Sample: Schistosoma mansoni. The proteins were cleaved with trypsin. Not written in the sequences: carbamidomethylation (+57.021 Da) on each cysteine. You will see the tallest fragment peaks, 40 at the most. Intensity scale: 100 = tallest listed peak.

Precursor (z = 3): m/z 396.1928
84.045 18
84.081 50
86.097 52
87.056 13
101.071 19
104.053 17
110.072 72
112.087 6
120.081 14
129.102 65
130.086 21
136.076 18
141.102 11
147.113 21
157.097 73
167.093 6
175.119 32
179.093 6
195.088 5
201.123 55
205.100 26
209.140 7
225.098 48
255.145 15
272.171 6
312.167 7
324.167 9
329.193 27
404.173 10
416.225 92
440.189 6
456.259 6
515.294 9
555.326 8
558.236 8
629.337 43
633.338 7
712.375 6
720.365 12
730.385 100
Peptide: TMSHTNVSGPR
Confidence in the match: confident
Chemical formula: C47H79N17O17S
Precursor mass error: +0.4 ppm
Intensity explained: 52%
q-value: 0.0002
Precursor neutral mass: 1185.557 Da
Residues the ladder does not order: T1-H4
Ion assignments:
175.119 y1
272.171 y2
329.193 y3
416.225 y4
515.294 y5
629.337 y6
730.385 y7
558.236 b5
255.145 y2-NH3
312.167 y3-NH3
712.375 y7-H2O
205.100 a2
225.098 int. SH
440.189 int. SHTN
87.056 N immonium
104.053 M immonium
110.072 H immonium
112.087 R-NH3 immonium